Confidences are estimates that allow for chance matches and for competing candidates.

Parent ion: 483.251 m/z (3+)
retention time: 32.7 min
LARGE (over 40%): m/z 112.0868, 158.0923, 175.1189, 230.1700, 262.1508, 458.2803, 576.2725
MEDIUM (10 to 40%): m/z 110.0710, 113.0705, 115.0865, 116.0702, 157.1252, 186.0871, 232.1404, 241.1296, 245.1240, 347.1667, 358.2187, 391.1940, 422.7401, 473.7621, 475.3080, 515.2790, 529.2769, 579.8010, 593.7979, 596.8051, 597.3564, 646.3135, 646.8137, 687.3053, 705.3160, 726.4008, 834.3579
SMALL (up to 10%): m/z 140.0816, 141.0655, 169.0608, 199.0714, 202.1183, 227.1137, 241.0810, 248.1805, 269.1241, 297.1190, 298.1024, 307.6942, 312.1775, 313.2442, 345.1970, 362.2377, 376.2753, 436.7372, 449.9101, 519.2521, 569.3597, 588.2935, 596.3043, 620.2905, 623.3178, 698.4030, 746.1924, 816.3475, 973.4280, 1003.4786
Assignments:
| m/z | ion |
|---|---|
| 112.09 | R-NH3 immonium |
| 158.09 | y1-NH3+ |
| 175.12 | y1+ |
| 186.09 | internal-GQ |
| 230.17 | intact tag |
| 245.12 | y2-NH3+ |
| 262.15 | y2+ |
| 307.69 | b2++ |
| 391.19 | y3+ |
| 436.74 | b4++ |
| 458.28 | b1+ |
| 519.25 | y4+ |
| 529.28 | b6++ |
| 576.27 | y5+ |
| 593.80 | b7++ |
| 597.36 | b2-NH3+ |
| 687.31 | y6-H2O+ |
| 705.32 | y6+ |
| 726.40 | b3-NH3+ |
| 816.35 | y7-H2O+ |
| 834.36 | y7+ |
| 973.43 | y8-NH3+ |
Peptide candidates:
  [TMT6plex]-K[Succinyl]REEGQESR, fairly high
PTMs: a TMT 6/10/11-plex tag on the N-terminus and succinylation on K1
Formula: C55[13C]4H99N18[15N]O23
Monoisotopic mass: 1446.7266 Da
Explained intensity: 57%
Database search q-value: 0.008
Protein: RNA-binding protein 6 (RBM6, P78332)
Protein positions: 606-614
Order taken from the database: none

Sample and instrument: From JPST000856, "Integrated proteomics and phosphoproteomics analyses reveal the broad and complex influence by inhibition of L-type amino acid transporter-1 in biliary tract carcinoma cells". Sample: Homo sapiens. Recorded for this sample: strain: KKU-055; material: biliary tract cancer cells; extract: whole proteome. Enzyme used for proteolysis: trypsin. Run on Q Exactive.